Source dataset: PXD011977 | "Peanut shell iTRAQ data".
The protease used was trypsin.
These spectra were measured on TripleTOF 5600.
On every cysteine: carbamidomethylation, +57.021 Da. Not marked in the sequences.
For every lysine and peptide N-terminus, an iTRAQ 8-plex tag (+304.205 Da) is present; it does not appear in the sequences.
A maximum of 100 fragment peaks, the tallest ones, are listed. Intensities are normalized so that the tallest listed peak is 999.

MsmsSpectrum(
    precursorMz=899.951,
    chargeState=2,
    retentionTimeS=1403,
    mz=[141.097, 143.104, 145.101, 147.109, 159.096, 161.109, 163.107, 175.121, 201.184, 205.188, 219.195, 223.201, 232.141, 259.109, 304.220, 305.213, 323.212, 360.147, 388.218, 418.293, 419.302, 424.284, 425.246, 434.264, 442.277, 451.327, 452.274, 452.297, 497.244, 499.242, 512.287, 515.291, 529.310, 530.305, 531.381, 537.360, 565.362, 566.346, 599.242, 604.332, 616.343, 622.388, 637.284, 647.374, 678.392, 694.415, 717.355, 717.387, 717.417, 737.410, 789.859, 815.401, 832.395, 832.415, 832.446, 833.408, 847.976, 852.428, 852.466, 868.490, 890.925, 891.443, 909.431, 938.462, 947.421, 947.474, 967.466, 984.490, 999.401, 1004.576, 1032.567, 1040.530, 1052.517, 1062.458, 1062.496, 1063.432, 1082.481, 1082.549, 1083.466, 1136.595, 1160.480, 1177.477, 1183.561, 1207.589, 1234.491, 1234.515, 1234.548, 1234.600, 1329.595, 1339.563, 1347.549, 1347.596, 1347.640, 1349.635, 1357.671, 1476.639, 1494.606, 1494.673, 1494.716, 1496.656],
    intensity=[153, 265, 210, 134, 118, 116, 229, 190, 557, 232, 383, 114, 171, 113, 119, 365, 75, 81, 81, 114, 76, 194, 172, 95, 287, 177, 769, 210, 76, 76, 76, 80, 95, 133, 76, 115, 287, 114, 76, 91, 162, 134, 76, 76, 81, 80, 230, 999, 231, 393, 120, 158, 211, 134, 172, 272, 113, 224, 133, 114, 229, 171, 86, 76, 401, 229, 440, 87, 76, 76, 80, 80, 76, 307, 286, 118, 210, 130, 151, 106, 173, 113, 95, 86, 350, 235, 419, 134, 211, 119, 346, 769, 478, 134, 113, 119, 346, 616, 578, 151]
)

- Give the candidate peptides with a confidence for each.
  #1 FLGDDDDTSSPIGR (prob. 0.99)

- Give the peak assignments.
  y1: 175.121
y2: 232.141
y4: 442.277
y5: 529.310
y6: 616.343
y7: 717.387
y8: 832.415
y10: 1062.458
y11: 1177.477
y12: 1234.515
y13: 1347.596
b1: 452.274
b2: 565.362
b3: 622.388
b4: 737.410
b5: 852.428
b6: 967.466
b7: 1082.481
b8: 1183.561
y4-NH3: 425.246
y5-NH3: 512.287
y8-NH3: 815.401
y11-NH3: 1160.480
y13-H2O: 1329.595
a1: 424.284
a2: 537.360
precursor-H2O^2: 890.925
precursor-NH3^2: 891.443
intact tag: 305.213